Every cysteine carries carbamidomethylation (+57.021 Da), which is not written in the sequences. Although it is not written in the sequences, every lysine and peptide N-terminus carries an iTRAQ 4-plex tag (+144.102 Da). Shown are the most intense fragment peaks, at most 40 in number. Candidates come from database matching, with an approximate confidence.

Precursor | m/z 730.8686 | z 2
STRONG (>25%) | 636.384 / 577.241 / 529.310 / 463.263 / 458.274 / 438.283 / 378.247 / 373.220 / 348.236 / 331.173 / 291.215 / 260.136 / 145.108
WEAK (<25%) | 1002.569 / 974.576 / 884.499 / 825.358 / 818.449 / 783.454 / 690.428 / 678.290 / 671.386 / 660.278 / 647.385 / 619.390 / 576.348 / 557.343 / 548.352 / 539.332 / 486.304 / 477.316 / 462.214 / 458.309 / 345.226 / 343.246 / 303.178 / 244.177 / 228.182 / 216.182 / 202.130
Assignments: 291.22 y1 +K, 438.28 y2 +F, 539.33 y3 +T, 636.38 y4 +P, 783.45 y5 +F, 884.50 y6 +T, 202.13 b1 +G, 331.17 b2 +E, 462.21 b3 +M, 577.24 b4 +D, 678.29 b5 +T, 825.36 b6 +F, 660.28 b5-H2O, 303.18 a2, 145.11 intact tag
What it could be:
* GEMDTFPTFK - 0.99
Monoisotopic mass: 1459.7261 Da
Mass error: -2.4 ppm
Explained intensity: 43%
Bonds covered: 9 of 9
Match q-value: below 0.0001
Source protein: ATP synthase peripheral stalk subunit F6, mitochondrial (Atp5pf, P97450)
Organism: Mus musculus
Measured neutral mass: 1459.723 Da
Residues the ladder does not order: none

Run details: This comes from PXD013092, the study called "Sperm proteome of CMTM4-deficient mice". In terms of species, the sample is from Mus musculus. Sample details: material: sperm; itraq mix: Cmtm4 knockout and wild type. Digestion of the proteins employed trypsin. Acquired on Q Exactive.